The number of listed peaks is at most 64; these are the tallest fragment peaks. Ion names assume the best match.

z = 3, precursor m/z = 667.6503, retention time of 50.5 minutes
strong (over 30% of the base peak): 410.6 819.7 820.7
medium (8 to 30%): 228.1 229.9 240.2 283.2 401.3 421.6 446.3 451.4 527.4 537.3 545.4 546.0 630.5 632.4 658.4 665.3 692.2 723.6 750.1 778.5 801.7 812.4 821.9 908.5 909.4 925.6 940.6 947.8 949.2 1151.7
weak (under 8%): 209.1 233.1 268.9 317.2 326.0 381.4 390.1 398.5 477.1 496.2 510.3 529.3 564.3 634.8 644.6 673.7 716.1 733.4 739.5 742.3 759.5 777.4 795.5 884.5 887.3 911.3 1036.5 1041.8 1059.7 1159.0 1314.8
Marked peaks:
451.4  y3 +YLR
564.3  y4 +I
819.7  y7 +PGT
410.6  y7^2+
947.8  y8 +Q
317.2  b3 +NDS
537.3  b5 +GY
812.4  b7 +QM[+15.9949]
925.6  b8 +I
801.7  y7-H2O
1059.7  y9-NH3
908.5  b8-NH3
1036.5  b9-H2O
665.3  b6 or y5
820.7  y7 13C
Call: NDSGYQM[+15.9949]IEQPGTIYLR
Reliability: almost certain
Elemental formula: C86H133N23O30S | Calculated monoisotopic mass: 1999.9309 Da | Precursor error: -0.9 ppm | Matched intensity: 43% | Cleavages seen: 8 of 16 | Residues the ladder does not order: N1-S3, G4-Y5, Q6-M7, P11-T13, Y15-R17

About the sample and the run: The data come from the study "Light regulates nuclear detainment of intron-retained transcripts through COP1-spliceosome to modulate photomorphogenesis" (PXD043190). The sample analysed here came from Arabidopsis thaliana. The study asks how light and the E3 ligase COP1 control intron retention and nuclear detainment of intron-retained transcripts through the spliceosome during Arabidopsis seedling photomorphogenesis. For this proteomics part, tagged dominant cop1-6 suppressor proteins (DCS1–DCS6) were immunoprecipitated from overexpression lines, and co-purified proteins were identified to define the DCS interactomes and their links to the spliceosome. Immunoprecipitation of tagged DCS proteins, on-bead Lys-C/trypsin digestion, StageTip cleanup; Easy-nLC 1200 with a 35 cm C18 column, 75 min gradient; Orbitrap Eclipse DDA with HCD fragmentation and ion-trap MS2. Experimental condition: genotype: DCS4 overexpression (Flag tag); treatment: immunoprecipitation bait DCS4 (Flag tag). Digest: trypsin. How were the ions fragmented? By HCD. Fragment tolerance: 0.5 m/z.